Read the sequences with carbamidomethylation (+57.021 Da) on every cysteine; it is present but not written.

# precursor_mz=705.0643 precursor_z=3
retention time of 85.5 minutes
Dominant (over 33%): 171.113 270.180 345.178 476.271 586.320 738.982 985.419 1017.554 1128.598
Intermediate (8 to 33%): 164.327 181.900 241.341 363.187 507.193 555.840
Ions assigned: [(363.19, "y3"), (476.27, "y4"), (1017.55, "y9"), (171.11, "b2"), (270.18, "b3"), (345.18, "y3-H2O")]
Top candidate: GIVLTGGGSLIQGLEELIESK
Confidence: highly likely
Other possibilities: nothing close
PTMs: none; Mass error: +1.5 ppm; Intensity explained: 54%; Bond coverage: 5 of 20; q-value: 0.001; Protein match: Cell shape-determining protein MreB (mreB, B0MHP8); Taxon: Anaerostipes caccae; Order taken from the database: G1-I2, L4-Q12, G13-L17, E19-K21

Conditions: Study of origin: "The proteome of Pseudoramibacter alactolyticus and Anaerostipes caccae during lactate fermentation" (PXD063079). Species in the dataset: Anaerostipes caccae and Pseudoramibacter alactolyticus. Proteolysis was carried out with trypsin. The peptide ions were fragmented by HCD; the mass spectrometer was Q Exactive.